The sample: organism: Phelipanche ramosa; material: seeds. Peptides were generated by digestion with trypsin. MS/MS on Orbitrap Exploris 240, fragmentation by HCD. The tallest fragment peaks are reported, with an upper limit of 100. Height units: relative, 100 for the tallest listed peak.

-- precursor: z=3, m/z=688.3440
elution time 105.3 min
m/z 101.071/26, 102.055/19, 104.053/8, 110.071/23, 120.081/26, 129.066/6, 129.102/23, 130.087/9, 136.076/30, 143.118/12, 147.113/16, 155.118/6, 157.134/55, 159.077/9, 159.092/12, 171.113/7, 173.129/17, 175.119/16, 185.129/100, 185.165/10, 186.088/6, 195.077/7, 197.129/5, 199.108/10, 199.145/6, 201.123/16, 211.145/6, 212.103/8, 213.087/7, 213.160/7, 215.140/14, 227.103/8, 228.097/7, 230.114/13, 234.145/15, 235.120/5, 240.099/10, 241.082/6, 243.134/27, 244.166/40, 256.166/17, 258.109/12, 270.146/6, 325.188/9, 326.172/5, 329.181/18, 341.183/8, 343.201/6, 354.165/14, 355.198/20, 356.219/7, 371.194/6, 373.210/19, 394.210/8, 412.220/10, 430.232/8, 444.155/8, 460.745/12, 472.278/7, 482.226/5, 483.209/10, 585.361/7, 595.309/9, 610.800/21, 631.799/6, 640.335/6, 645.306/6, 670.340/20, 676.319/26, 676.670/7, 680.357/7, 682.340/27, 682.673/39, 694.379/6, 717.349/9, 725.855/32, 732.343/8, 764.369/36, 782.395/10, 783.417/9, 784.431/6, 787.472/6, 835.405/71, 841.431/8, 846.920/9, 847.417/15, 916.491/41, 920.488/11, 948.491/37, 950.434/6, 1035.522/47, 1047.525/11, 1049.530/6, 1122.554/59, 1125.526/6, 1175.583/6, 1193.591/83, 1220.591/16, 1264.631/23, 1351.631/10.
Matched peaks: 147.11 -> y1 +K; 234.15 -> y2 +S; 670.34 -> y6; 783.42 -> y7 +I; 920.49 -> y8 +H; 460.75 -> y8(2+); 1049.53 -> y9 +E; 1220.59 -> y11 +GN; 610.80 -> y11(2+); 1351.63 -> y12 +M; 676.32 -> y12(2+); 725.86 -> y13(2+) +V; 782.40 -> y14(2+) +I; 846.92 -> y15(2+) +E; 258.11 -> b2 +QE; 371.19 -> b3 +L; 129.10 -> y1-18; 130.09 -> y1-17; 159.09 -> y3-18(2+); 717.35 -> y13-17(2+); 240.10 -> b2-18; 241.08 -> b2-17; 354.17 -> b3-17; 482.23 -> b4-18; 483.21 -> b4-17; 595.31 -> b5-18; 694.38 -> b6-18; 1125.53 -> b10-18; 631.80 -> b11-18(2+); 732.34 -> b13-17(2+); 101.07 -> a1; 230.11 -> a2; 343.20 -> a3; 682.34 -> p-18(3+); 682.67 -> p-17(3+); 356.22 -> LEI internal; 102.06 -> immonium E; 104.05 -> immonium M; 110.07 -> immonium H; 120.08 -> immonium F; 847.42 -> y15(2+) 13C
Matches:
- QELEIVMGNEHISFTTSK: confident, 99%
Mods: none
Formula: C89H143N23O31S
Calculated monoisotopic mass: 2062.0041 Da
Error: +2.9 ppm
Cleavages seen: 12 of 17
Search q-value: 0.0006
Neutral mass: 2062.010 Da